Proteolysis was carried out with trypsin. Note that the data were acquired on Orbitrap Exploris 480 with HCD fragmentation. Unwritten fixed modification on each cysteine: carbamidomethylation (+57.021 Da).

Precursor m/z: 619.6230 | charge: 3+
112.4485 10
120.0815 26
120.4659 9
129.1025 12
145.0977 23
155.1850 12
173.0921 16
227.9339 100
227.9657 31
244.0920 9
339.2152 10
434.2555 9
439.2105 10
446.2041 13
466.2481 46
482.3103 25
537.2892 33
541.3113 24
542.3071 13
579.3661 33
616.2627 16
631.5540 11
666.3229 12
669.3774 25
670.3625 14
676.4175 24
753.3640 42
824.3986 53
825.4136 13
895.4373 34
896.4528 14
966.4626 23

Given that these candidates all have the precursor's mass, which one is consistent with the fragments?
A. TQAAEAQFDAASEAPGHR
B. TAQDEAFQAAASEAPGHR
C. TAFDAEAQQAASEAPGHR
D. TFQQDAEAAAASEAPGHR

B = TAQDEAFQAAASEAPGHR. Totals of matched b and y ions: 6 for A, 9 for B, 7 for C and 7 for D.

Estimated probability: 99%
Peak identities:
m/z 120.0815: imm(F)
m/z 145.0977: a2
m/z 173.0921: b2
m/z 244.0920: internal QD
m/z 439.2105: y9-H2O++
m/z 466.2481: y4
m/z 537.2892: y5
m/z 616.2627: b6
m/z 666.3229: y6
m/z 753.3640: y7
m/z 824.3986: y8
m/z 895.4373: y9
m/z 966.4626: y10